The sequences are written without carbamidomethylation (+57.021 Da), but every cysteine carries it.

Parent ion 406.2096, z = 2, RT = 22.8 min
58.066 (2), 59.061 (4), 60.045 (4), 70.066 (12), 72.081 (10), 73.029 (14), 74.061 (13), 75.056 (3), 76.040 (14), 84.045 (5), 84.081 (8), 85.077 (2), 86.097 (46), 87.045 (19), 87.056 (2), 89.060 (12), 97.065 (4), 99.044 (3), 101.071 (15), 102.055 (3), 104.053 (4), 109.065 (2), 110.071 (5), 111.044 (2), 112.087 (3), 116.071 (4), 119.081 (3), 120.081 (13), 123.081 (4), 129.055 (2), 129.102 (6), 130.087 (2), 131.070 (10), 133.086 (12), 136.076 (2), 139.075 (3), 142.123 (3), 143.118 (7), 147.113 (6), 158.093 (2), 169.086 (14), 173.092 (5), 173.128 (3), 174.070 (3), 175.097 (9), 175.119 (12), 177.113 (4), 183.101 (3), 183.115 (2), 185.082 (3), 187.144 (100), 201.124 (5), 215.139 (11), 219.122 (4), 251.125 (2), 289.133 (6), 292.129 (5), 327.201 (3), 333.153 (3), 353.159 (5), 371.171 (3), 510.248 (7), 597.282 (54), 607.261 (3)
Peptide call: TLSGFMR
Confidence in the match: probable
Modified residues: none
Elemental formula: C35H58N10O10S
Monoisotopic mass: 810.4058 Da
Source protein: Malonyl CoA-acyl carrier protein transacylase (fabD, B0MI40)
Protein positions: 287-293
Protein's organism: Anaerostipes caccae
Observed mass: 810.405 Da
Stretches of unproven order: T1-L2, G4-M6
Peak identities:
* 175.119 = y1
* 510.248 = y4
* 597.282 = y5
* 215.139 = b2
* 158.093 = y1-17
* 289.133 = y2-17
* 74.061 = a1
* 187.144 = a2
* 173.128 = int LS-28
* 201.124 = int LS
* 292.129 = int SGF
* 60.045 = imm. S
* 86.097 = imm. L/I
* 104.053 = imm. M
* 112.087 = imm. R-17
* 120.081 = imm. F

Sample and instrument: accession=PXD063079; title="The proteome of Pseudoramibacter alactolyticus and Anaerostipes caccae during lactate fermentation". The study covers Anaerostipes caccae and Pseudoramibacter alactolyticus. Sample conditions: material: cells; time: mid-exponential phase. Protease used: trypsin. Precursors were fragmented using HCD; instrument: Q Exactive.